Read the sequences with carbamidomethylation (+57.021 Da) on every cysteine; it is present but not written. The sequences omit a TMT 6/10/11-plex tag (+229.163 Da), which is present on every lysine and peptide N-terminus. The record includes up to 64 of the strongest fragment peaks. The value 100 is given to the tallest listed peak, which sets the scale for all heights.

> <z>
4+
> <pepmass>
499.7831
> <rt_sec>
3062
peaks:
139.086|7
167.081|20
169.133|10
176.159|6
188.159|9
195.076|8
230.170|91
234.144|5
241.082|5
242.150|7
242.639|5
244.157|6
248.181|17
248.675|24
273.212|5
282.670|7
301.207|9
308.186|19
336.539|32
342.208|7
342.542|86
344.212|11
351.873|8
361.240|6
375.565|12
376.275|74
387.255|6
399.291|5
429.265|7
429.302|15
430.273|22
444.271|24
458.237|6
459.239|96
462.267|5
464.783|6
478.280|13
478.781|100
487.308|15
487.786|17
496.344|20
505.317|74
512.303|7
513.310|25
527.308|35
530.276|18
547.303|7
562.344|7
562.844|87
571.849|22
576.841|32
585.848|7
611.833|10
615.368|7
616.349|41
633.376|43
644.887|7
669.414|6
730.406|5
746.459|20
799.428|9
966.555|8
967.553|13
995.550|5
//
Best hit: GGDAKS(ph)PVLQEK - 0.99
Mods: phosphorylation on S6 | Molecular formula: C76[13C]12H150N18[15N]3O28P | Precursor error: +1.1 ppm | Intensity explained: 54% | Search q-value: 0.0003 | Protein: Zinc finger protein 316 (ZNF316, A6NFI3) | Position in protein: 107-118 | Residues whose order the peaks leave open: G1-G2, S6-V8
Fragment assignments:
376.275 → y(1)
505.317 → y(2)
633.376 → y(3)
746.459 → y(4)
344.212 → b(2)
459.239 → b(3)
530.276 → b(4)
444.271 → b(5)++
487.308 → y(2)-H2O
244.157 → y(2)-H2O++
615.368 → y(3)-H2O
616.349 → y(3)-NH3
308.186 → y(3)-H2O++
478.781 → b(6)-H3PO4++
527.308 → b(7)-H3PO4++
576.841 → b(8)-H3PO4++
242.150 → int. LQ
429.302 → int. AK
230.170 → cleaved tag

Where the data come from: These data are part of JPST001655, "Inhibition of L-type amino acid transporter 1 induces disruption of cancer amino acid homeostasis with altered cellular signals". Species of origin: Homo sapiens. Conditions of this sample: material: biliary tract cancer cells; strain: KKU-213; time: 30 min; extract: Fe(III)-IMAC phosphopeptide enrichment. Enzyme used for proteolysis: trypsin. Note that the instrument was Q Exactive.